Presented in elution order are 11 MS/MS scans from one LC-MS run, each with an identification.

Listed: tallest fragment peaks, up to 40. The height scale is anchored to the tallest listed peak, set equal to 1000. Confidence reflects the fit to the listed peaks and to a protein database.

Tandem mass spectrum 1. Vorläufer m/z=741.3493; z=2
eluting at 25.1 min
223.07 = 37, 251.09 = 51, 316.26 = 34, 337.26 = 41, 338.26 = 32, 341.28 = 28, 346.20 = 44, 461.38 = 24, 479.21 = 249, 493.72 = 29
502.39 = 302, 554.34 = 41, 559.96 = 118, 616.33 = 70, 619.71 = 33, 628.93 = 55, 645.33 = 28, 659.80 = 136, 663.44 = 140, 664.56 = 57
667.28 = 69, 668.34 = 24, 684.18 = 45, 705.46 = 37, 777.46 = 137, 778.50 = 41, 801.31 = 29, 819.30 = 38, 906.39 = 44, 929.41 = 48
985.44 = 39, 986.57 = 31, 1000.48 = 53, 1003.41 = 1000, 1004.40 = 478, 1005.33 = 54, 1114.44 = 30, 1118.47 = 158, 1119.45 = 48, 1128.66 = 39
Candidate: YSLDPENPTKSCK (0.90)
Precursor neutral mass: 1480.684 Da
Assigned peaks: 223.07 [a2], 251.09 [b2], 337.26 [y3], 346.20 [b3-H2O], 461.38 [b4-H2O], 479.21 [b4], 502.39 [y9 2+], 559.96 [y10 2+], 616.33 [y11 2+], 645.33 [y6-H2O], 659.80 [y12 2+], 663.44 [y6], 664.56 [y6 iso1], 705.46 [b6], 777.46 [y7], 778.50 [y7 iso1], 801.31 [b7-H2O], 819.30 [b7], 906.39 [y8], 985.44 [y9-H2O], 1000.48 [b9-NH3], 1003.41 [y9], 1004.40 [y9 iso1], 1118.47 [y10], 1119.45 [y10 iso1], 1128.66 [b10-NH3]

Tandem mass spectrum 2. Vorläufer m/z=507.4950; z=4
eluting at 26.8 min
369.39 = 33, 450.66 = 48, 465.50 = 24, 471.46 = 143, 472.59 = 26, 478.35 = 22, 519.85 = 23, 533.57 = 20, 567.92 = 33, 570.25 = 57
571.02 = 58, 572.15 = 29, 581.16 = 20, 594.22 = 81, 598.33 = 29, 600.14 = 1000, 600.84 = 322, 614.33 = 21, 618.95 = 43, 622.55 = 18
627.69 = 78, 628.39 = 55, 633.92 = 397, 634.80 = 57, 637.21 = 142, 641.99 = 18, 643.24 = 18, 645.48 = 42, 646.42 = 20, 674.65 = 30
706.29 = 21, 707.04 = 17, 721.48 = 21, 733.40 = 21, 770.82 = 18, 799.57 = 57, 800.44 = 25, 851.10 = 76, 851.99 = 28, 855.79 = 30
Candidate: KTPCGEGSKTWDRFQMR (0.90)
Precursor neutral mass: 2025.951 Da
Assigned peaks: 471.46 [y11 3+], 570.25 [y8 2+], 594.22 [y15-H2O 3+], 598.33 [b6-H2O], 600.14 [y15 3+], 633.92 [y16 3+], 637.21 [b12-H2O 2+ or b12-NH3 2+], 799.57 [y13 2+], 851.10 [y14 2+]

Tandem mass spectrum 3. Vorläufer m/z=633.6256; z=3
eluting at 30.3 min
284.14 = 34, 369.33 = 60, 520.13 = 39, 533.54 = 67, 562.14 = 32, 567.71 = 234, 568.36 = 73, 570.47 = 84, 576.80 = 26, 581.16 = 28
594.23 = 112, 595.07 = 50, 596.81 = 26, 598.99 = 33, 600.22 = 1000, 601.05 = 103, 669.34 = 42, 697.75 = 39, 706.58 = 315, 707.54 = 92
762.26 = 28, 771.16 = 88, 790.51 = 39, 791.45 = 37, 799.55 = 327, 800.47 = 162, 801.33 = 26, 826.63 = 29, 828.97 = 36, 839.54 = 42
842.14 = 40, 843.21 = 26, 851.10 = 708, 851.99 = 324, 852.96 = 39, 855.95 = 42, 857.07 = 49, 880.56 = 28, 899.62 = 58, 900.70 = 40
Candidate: TPCGEGSKTWDRFQMR (0.90)
Precursor neutral mass: 1897.855 Da
Assigned peaks: 284.14 [b3-H2O], 567.71 [y14 3+], 570.47 [y8 2+], 581.16 [y4], 600.22 [y15 3+], 706.58 [y11 2+], 771.16 [y12 2+], 799.55 [y13 2+], 851.10 [y14 2+], 899.62 [y15 2+]

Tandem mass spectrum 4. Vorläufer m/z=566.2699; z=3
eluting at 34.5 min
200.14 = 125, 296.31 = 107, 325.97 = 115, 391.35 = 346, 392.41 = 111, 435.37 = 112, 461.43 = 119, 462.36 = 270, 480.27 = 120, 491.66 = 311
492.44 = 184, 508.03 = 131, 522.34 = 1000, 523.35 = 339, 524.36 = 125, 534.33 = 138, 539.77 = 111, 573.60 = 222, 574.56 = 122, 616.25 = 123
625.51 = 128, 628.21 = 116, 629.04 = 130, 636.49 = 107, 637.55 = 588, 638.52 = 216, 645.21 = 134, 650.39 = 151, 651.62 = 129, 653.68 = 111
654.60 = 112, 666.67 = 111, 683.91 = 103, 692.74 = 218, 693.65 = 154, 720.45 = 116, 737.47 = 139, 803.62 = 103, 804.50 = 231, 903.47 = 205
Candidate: [-17.0265]-QLAQKYNCDKMICR (0.90)
Precursor neutral mass: 1695.788 Da
Assigned peaks: 296.31 [b3], 325.97 [y5 2+], 391.35 [y3], 392.41 [y3 iso1], 491.66 [y8 2+ or y12 3+], 522.34 [y4], 523.35 [y4 iso1], 534.33 [b5-H2O], 573.60 [y9 2+], 637.55 [y10 2+], 650.39 [y5]

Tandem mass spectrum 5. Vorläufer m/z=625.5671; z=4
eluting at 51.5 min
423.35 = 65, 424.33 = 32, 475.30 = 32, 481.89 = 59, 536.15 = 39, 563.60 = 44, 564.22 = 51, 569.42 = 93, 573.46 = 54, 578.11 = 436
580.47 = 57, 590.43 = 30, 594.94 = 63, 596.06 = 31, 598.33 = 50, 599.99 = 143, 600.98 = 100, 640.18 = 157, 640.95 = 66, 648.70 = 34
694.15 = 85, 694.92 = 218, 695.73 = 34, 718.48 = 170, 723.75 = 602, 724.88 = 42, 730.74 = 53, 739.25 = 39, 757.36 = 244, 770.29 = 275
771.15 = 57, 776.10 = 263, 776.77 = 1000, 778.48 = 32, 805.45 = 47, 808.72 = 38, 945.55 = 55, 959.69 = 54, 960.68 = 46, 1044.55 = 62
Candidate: SSGTSYPDVLKCLKAPILSDSSCK (0.90)
Precursor neutral mass: 2498.239 Da
Assigned peaks: 569.42 [y16 3+], 694.15 [y19 3+], 739.25 [y7], 776.10 [b15 2+ or y22 3+]

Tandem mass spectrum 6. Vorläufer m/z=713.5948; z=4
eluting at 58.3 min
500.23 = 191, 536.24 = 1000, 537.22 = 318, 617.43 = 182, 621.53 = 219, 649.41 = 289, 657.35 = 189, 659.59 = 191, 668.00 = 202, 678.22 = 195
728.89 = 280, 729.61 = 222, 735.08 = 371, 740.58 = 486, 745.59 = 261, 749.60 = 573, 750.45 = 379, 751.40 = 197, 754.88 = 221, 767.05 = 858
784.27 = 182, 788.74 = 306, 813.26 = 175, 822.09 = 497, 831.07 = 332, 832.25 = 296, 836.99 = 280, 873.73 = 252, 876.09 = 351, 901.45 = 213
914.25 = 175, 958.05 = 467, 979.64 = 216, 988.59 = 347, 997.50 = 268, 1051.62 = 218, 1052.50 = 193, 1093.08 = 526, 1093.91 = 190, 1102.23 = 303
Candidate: KLLMMAGIDDCYTSARGCTATLGNFAK (0.90)
Precursor neutral mass: 2850.350 Da
Assigned peaks: 500.23 [y15 3+], 536.24 [y5], 537.22 [y5 iso1], 617.43 [b5], 649.41 [y6], 735.08 [b21 3+], 745.59 [b7], 749.60 [y15 2+], 831.07 [y16 2+], 914.25 [b17 2+], 997.50 [y19 2+], 1051.62 [b20 2+], 1102.23 [b21 2+]

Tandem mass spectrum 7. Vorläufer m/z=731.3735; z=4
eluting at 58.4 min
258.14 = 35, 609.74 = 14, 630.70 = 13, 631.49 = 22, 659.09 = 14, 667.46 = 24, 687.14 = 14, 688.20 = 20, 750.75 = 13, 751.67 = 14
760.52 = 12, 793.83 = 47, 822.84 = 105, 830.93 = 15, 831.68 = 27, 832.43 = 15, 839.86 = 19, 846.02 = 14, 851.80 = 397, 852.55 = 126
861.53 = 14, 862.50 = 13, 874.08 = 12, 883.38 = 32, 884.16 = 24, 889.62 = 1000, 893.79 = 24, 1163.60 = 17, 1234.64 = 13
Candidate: AGDDGDLRECISTLAQPDLPPQAKKAGR (0.90)
Precursor neutral mass: 2921.465 Da
Assigned peaks: 667.46 [b13 2+], 831.68 [b24 3+], 889.62 [y17 2+], 893.79 [y25 3+]

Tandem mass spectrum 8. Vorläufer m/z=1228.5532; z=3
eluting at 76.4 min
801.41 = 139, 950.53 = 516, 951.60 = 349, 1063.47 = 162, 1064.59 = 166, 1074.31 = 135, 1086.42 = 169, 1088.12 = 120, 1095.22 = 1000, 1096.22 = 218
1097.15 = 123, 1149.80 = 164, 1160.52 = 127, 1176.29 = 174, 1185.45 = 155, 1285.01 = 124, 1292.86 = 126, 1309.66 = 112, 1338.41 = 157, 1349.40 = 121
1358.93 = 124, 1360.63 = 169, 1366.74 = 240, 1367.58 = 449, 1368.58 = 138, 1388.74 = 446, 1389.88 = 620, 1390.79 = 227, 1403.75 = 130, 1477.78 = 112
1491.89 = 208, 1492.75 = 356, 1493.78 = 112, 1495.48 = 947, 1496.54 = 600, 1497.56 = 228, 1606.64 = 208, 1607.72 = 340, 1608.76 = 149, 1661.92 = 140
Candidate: WKGFSDEDNTWEPEENLDCPDLIAEFLQSQK (0.90)
Precursor neutral mass: 3682.638 Da
Assigned peaks: 950.53 [y8], 951.60 [y8 iso1], 1063.47 [y9], 1088.12 [b18-H2O 2+], 1095.22 [y19 2+], 1349.40 [b11-NH3], 1360.63 [y23 2+], 1367.58 [b23 2+], 1388.74 [y12], 1491.89 [y13], 1495.48 [b12], 1496.54 [b12 iso1], 1606.64 [y14], 1661.92 [b28 2+]

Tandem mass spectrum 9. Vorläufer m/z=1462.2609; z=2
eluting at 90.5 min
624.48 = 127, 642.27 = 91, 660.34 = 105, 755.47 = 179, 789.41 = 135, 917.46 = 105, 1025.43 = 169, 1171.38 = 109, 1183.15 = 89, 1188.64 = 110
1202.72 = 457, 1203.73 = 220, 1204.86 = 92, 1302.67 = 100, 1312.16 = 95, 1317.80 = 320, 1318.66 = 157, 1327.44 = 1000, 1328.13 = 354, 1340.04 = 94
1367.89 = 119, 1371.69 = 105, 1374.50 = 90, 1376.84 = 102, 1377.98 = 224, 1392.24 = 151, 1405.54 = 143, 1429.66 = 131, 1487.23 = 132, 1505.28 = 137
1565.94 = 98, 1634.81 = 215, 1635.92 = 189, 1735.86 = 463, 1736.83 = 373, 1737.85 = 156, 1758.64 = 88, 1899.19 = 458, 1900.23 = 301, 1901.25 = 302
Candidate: GNVPSSELQIYTWMDATLKELTSLVK (0.90)
Precursor neutral mass: 2922.507 Da
Residues whose order the peaks leave open: G1-N2, P4-I10, W13-M14, A16-L18, L21-K26
Assigned peaks: 660.34 [y6], 789.41 [y7], 917.46 [y8], 1025.43 [b10], 1171.38 [b11-NH3], 1188.64 [b11], 1202.72 [y11], 1203.73 [y11 iso1], 1317.80 [y12], 1318.66 [y12 iso1], 1327.44 [y23 2+], 1367.89 [y24-H2O 2+], 1376.84 [y24 2+], 1634.81 [y14], 1635.92 [y14 iso1], 1735.86 [y15], 1736.83 [y15 iso1]

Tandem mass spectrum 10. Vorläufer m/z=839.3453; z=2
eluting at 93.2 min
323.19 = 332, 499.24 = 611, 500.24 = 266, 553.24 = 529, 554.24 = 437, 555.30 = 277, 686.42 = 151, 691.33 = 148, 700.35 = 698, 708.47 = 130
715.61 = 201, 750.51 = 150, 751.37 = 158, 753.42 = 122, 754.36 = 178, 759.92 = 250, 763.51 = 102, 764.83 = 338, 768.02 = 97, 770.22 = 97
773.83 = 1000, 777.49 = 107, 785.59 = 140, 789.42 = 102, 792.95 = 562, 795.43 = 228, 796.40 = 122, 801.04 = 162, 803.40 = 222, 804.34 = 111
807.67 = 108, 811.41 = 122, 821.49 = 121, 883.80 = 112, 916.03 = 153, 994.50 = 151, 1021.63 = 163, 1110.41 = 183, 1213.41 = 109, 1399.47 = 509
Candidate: DCFGCLREWCDAFL (0.90)
Precursor neutral mass: 1676.676 Da
Assigned peaks: 700.35 [b12 2+], 754.36 [y6], 773.83 [b13 2+], 795.43 [b7], 796.40 [b7 iso1], 1110.41 [b9], 1213.41 [b10], 1399.47 [b12]

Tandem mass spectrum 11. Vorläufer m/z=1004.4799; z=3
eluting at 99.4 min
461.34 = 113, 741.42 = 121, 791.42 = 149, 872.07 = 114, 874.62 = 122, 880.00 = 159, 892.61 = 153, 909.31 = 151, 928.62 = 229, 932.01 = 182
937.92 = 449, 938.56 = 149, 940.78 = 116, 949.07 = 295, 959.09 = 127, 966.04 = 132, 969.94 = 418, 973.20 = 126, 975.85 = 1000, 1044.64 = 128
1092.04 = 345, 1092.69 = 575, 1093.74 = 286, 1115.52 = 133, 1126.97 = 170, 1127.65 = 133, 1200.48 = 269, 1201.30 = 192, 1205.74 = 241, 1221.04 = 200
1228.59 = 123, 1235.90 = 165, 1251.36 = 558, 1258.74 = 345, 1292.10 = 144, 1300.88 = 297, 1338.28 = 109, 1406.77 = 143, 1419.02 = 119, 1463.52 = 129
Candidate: [+42.0106]-AQGLVTFADVAIDFSQEEWACLNSAQR (0.90)
Precursor neutral mass: 3010.418 Da
Assigned peaks: 461.34 [y4], 741.42 [b7-H2O], 791.42 [y7], 892.61 [y15 2+], 949.07 [y16 2+], 1044.64 [b10], 1115.52 [b11], 1126.97 [y20 2+], 1200.48 [y21 2+], 1228.59 [b12], 1251.36 [y22 2+], 1300.88 [y23 2+], 1419.02 [b26 2+]

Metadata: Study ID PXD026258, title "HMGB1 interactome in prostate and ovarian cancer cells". The origin of the sample is Homo sapiens. The proteins were cleaved with trypsin. Instrument used: LTQ Orbitrap Velos. Fragmentation used: CID. MS2 resolution: low (0.5 m/z tolerance).